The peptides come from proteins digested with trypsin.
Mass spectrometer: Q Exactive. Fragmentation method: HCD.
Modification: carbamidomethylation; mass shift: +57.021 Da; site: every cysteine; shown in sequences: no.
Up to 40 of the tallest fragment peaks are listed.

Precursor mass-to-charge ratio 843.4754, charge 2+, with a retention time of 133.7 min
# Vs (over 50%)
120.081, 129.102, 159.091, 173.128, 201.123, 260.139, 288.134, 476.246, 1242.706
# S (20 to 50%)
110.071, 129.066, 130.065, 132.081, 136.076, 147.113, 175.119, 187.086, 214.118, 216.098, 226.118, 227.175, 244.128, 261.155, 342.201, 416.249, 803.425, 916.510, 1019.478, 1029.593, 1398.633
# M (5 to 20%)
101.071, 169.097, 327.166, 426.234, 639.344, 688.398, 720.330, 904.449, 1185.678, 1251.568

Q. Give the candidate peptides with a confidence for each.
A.
1. SLSGVGGVLIDVLSQNK: 99%

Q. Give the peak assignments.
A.
ion	m/z
a2	173.128
y12	1242.706
b2	201.123
y4	476.246
y1-H2O	129.102
y9	1029.593
y7	803.425
y8	916.510
internal-LID	342.201
y2-NH3	244.128
internal-GVG	214.118
y2	261.155
y1	147.113
b4-H2O	327.166
b5-H2O	426.234
y11	1185.678
y6	688.398
imm. Q	101.071
b8-H2O	639.344